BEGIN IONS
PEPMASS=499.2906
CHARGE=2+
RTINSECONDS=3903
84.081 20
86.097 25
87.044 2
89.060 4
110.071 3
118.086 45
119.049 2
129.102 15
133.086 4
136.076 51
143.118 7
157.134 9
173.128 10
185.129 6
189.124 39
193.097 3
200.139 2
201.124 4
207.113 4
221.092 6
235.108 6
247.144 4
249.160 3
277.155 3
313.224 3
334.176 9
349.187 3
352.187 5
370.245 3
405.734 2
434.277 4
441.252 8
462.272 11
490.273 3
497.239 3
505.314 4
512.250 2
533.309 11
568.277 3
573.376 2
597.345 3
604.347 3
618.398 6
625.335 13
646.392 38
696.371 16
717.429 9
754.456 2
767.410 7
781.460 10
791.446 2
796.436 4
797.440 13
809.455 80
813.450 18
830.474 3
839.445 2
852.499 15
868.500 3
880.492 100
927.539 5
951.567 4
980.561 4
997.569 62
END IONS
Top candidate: ALKGYLYAV
P(correct): 99%
Not ruled out: -
Modifications: none
Molecular formula: C49H76N10O12
Precursor mass error: +2.2 ppm
Matched intensity: 78%
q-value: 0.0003
Residues whose order the peaks leave open: A1-L2
Ions assigned: 118.09 is y1, 189.12 is y2, 352.19 is y3, 813.45 is y7, 185.13 is b2, 313.22 is b3, 370.25 is b4, 533.31 is b5, 646.39 is b6, 809.46 is b7, 880.49 is b8, 334.18 is y3-H2O, 791.45 is b7-H2O, 157.13 is a2, 505.31 is a5, 618.40 is a6, 781.46 is a7, 852.50 is a8, 997.57 is precursor, 193.10 is int GY-CO, 207.11 is int YA-CO, 221.09 is int GY, 235.11 is int YA, 249.16 is int YL-CO, 277.16 is int YL, 349.19 is int KGY, 462.27 is int LKGY, 497.24 is int GYLY, 84.08 is imm(K-NH3), 86.10 is imm(L/I), 136.08 is imm(Y)

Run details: The sample is from Homo sapiens. Recorded for this sample: run type: fraction series; strain: SK-N-MC expressing HLA-A*02:01; material: cells; health: Ewing sarcoma; treatment: untreated; extract: HLA class I peptides (bb7.2 immunoprecipitation); fraction: 3. Proteolytic digestion was not part of the sample preparation. Data were collected on Orbitrap Fusion.